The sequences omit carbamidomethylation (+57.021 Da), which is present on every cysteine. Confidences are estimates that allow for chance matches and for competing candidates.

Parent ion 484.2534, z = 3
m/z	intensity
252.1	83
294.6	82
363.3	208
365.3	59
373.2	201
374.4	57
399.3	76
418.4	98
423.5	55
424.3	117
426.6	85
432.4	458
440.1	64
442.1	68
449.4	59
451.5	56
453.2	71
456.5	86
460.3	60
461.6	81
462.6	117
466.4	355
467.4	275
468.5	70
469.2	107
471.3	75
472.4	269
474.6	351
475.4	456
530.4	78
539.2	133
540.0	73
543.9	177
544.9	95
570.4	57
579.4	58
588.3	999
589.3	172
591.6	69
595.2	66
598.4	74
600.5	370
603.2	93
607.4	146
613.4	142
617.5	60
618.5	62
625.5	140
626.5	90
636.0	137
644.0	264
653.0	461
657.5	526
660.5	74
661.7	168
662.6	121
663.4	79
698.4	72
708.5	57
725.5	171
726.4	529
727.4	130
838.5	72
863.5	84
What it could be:
1. HNITFIHPQSEK - 0.99
Elemental formula: C65H99N19O19 | Calculated monoisotopic mass: 1449.7365 Da | Precursor error: +1.3 ppm | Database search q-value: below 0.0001 | Source protein: isochorismate synthase (NWMN_0912, A0A0H3KFK7) | Position in protein: 91-102 | Taxon: Staphylococcus aureus | Observed mass: 1449.738 Da | Order not shown by the fragments: P8-Q9, S10-E11
Peak annotations:
ion	m/z
y(5)	588.3
b(6)	726.4
y(11)++	657.5
b(11)++	653.0
b(7)++	432.4
y(10)++	600.5
b(4)	466.4
b(11)-H2O++	644.0
y(3)	363.3
y(9)++	543.9
y(5) iso1	589.3
y(6)	725.5
b(5)	613.4
b(6) iso1	727.4
b(7)	863.5
b(2)	252.1
y(7)	838.5
b(3)	365.3
y(5)-H2O	570.4

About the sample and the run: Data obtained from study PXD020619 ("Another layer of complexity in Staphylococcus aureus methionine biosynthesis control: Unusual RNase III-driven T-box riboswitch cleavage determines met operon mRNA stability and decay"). Organism(s): Staphylococcus aureus subsp. aureus str. Newman. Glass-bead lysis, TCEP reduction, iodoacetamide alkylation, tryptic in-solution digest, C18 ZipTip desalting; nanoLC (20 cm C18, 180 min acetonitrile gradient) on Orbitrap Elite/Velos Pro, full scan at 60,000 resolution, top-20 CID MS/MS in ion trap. Proteins were digested with trypsin. Acquired with CID fragmentation. MS2 resolution: low (0.5 m/z tolerance).